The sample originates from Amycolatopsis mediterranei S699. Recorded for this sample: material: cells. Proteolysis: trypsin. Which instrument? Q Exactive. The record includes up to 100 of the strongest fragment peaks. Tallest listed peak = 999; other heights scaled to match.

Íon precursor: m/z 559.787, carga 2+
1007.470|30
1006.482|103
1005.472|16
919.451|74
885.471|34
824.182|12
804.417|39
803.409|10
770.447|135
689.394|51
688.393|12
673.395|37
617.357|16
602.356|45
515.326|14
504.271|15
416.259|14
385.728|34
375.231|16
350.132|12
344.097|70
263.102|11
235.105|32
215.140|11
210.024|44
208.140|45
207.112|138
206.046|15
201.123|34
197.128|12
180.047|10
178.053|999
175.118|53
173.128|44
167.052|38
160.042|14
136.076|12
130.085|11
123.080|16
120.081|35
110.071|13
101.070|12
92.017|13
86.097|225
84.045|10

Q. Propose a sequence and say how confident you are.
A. LSDDALESLR
Posterior probability: 99%
Lower-ranked matches: none

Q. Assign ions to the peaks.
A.
* 84.045 = imm E-18
* 86.097 = imm L/I
* 173.128 = a2
* 175.118 = y1
* 201.123 = b2
* 375.231 = y3
* 504.271 = y4
* 617.357 = y5
* 688.393 = y6
* 803.409 = y7
* 1005.472 = y9
Likely also present: SFDPASVGIAR, charge 2, m/z 560.29; its peaks: b2 235.105, b3 350.132, y4 416.259, y5 515.326, y6 602.356, y7 673.395, y8 770.447, y9 885.471